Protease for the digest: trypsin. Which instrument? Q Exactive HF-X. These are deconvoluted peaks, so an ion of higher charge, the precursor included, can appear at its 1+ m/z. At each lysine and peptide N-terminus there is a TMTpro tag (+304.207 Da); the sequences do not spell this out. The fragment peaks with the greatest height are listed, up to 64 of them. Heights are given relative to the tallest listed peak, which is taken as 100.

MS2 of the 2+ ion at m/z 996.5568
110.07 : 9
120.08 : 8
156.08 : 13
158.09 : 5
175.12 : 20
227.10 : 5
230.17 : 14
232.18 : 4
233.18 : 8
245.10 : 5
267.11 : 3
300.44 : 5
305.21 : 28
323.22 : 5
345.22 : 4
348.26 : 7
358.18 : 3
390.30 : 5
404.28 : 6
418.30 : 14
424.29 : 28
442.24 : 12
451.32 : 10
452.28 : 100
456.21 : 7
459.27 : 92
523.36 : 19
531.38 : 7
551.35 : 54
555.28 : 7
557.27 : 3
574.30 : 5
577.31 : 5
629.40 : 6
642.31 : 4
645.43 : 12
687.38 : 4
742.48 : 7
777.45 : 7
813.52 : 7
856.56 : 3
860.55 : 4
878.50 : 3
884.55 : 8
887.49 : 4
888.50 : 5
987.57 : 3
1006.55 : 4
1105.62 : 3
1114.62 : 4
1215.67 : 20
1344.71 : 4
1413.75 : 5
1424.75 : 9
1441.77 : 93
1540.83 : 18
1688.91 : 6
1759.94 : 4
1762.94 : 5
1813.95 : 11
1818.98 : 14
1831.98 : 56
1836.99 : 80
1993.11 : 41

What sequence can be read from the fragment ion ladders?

The precursor, m/z 996.5568 with charge state 2+, has neutral mass 1991.099 Da.

Beginning at water plus a proton (19.018), read the y ions from the C-terminus:
y1 175.12: +156.10 = R
y3 345.22: +170.10 = a gap that may be A + V, or G + L/I (this step gives no order)
y4 459.27: +114.05 = N
y5 574.30: +115.03 = D
y6 687.38: +113.08 = L/I
y8 887.49: +200.11 = a gap that may be L/I + S, or T + V (this step gives no order)
y10 1114.62: +227.13 = a gap that may be A + R, or L/I + N, or Q + V (this step gives no order)
y11 1215.67: +101.05 = T
y12 1344.71: +129.04 = E
y13 1441.77: +97.06 = P
y14 1540.83: +99.06 = V
From the last y ion to the intact peptide (MH+): 451.28 = F with the terminal +304.21

b ladder (N-terminus first), start = proton (1.007):
b1 452.28: +451.27 = F with the terminal +304.21
b2 551.35: +99.07 = V
b4 777.45: +226.10 = a gap that may be E + P (this step gives no order)
b5 878.50: +101.05 = T
b6 1006.55: +128.05 = Q
b7 1105.62: +99.07 = V

Reading, N- to C-terminus: FVPETQV<200.11>LDN<170.10>R (unresolved stretches are given as masses). I and L are not distinguished.

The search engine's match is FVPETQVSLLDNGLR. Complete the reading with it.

SL weighs 200.116, for the gap of 200.11.
GL weighs 170.106, for the gap of 170.10.
Its calculated mass is 1991.101 Da, and the precursor gives 1991.099.

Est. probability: 99%
Labelled peaks:
175.12 → y1
345.22 → y3
459.27 → y4
574.30 → y5
687.38 → y6
887.49 → y8
1114.62 → y10
1215.67 → y11
1344.71 → y12
1441.77 → y13
1540.83 → y14
452.28 → b1
551.35 → b2
777.45 → b4
878.50 → b5
1006.55 → b6
1105.62 → b7
158.09 → y1-NH3
442.24 → y4-NH3
557.27 → y5-NH3
1424.75 → y13-NH3
424.29 → a1
523.36 → a2
227.10 → int. PE
456.21 → int. PETQ
555.28 → int. PETQV
642.31 → int. PETQVS
120.08 → F immonium
305.21 → whole tag